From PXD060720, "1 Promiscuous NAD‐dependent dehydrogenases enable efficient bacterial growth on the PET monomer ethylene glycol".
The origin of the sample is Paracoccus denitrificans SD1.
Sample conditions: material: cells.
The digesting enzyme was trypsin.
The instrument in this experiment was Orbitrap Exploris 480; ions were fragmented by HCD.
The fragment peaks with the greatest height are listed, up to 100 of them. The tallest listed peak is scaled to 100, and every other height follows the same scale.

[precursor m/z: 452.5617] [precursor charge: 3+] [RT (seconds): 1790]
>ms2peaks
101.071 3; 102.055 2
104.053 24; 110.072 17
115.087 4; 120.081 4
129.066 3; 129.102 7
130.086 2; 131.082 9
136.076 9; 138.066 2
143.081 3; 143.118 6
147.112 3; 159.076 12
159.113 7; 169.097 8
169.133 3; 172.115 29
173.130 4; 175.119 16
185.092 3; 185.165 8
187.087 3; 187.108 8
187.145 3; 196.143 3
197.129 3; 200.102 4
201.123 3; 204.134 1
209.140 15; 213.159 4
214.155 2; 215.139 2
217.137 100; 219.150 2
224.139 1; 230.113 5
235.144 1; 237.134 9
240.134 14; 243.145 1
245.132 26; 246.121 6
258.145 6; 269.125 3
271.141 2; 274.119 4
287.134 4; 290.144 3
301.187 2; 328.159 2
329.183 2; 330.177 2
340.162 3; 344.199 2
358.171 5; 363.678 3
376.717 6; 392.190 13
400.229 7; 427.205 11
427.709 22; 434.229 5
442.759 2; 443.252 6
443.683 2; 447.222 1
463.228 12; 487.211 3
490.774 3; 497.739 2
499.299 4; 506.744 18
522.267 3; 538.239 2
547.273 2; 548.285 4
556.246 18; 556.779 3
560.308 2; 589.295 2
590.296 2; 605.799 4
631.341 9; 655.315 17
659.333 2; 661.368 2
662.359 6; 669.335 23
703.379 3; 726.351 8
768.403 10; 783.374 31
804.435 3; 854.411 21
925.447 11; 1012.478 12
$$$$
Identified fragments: 101.071 int AG-CO | 102.055 imm. E | 104.053 imm. M | 110.072 imm. H | 115.087 int AA-CO | 129.066 int AG | 131.082 int SA-CO | 143.081 int AA | 159.076 int SA | 159.113 int VS-CO | 169.097 int VS-H2O | 175.119 y1 | 185.165 int IV-CO | 187.108 int VS | 200.102 int AAG | 213.159 int IV | 217.137 a2 | 230.113 int SAA | 240.134 int VSA-H2O | 245.132 b2 | 258.145 int VSA | 271.141 int AAGA | 287.134 int SAAG | 290.144 y2 | 328.159 y5(2+) | 329.183 int VSAA | 344.199 b3 | 363.678 y6(2+) | 392.190 y7(2+) | 427.205 y3 | 427.709 y8(2+) | 463.228 y9(2+) | 497.739 y10-H2O(2+) | 506.744 y10(2+) | 538.239 y4-H2O | 547.273 y11-H2O(2+) | 556.246 y4 | 655.315 y5 | 726.351 y6 | 783.374 y7 | 854.411 y8 | 925.447 y9 | 1012.478 y10
Best match: MIVSAAGAVEHDR [very high]
Formula: C56H94N18O19S
Calculated mass: 1354.6663 Da
Error: -2.3 ppm
Share of listed intensity explained: 65%
Bonds covered: 11 of 12
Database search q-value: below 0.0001
From protein: Peptidase M16 domain protein (Pden_4314, A1BA34)
Residues: 186-198
Order not fixed by the main ion series: M1-I2